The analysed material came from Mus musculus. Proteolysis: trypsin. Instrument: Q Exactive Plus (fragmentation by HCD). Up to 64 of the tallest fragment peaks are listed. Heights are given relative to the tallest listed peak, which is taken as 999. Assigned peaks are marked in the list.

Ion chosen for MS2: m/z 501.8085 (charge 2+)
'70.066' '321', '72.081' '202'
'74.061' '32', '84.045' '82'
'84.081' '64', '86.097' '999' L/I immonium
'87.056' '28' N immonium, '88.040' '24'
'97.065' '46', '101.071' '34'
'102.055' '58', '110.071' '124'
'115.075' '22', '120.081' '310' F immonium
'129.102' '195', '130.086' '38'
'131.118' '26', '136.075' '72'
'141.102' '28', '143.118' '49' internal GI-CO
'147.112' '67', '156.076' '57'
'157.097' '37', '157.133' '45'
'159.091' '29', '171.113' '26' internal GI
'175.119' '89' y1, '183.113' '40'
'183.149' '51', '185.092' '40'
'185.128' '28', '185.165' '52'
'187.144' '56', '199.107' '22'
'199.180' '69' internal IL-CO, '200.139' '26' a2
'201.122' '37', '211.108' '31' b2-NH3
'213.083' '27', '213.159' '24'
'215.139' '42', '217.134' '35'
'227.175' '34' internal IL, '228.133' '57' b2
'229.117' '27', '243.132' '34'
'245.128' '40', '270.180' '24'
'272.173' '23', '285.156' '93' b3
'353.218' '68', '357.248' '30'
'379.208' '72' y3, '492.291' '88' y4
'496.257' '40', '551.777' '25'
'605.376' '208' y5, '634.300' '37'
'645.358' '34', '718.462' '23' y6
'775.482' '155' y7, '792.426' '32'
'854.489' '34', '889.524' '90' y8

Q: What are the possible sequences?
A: INGILLGFR
ID confidence: confident, 99%

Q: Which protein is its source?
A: Protein sidekick-2 (Sdk2, Q6V4S5), residues 1534 to 1542.

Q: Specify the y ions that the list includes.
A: y1, y3, y4, y5, y6, y7 and y8.

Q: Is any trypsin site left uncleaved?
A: The peptide contains none.